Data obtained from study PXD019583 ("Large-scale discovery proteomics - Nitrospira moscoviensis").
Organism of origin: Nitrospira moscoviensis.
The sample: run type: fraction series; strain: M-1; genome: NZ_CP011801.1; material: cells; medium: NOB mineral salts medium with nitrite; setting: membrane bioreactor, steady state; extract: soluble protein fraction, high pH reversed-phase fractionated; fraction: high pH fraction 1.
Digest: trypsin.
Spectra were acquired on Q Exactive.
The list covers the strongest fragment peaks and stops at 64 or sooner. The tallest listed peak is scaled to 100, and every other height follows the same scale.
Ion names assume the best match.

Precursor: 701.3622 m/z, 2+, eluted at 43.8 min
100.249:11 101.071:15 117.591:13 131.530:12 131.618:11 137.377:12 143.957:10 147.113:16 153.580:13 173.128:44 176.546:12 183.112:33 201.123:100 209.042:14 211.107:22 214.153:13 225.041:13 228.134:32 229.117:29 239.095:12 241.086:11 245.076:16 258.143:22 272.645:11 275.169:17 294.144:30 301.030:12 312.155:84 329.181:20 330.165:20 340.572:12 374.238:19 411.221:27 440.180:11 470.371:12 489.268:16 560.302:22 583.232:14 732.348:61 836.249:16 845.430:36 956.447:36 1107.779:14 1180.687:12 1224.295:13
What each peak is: {"147.113": "y(1) +K", "275.169": "y(2) +Q", "374.238": "y(3) +V", "489.268": "y(4) +D", "560.302": "y(5) +A", "732.348": "y(7) +GD", "845.430": "y(8) +L", "229.117": "b(2) +EV", "330.165": "b(3) +T", "258.143": "y(2)-NH3", "211.107": "b(2)-H2O", "312.155": "b(3)-H2O", "411.221": "b(4)-H2O", "201.123": "a(2)", "228.134": "int VQ", "329.181": "int TVQ", "101.071": "imm Q"}
Ranking:
- EVTVQLGDADVQK (confidence 0.99)
Theoretical neutral mass: 1400.7147 Da
Precursor mass error: -3.5 ppm
Explained intensity: 56%
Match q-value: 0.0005
From protein: DUF3386 family protein (NITMOv2_2388, A0A0K2GCX5)
Species: Nitrospira moscoviensis
Precursor neutral mass: 1400.710 Da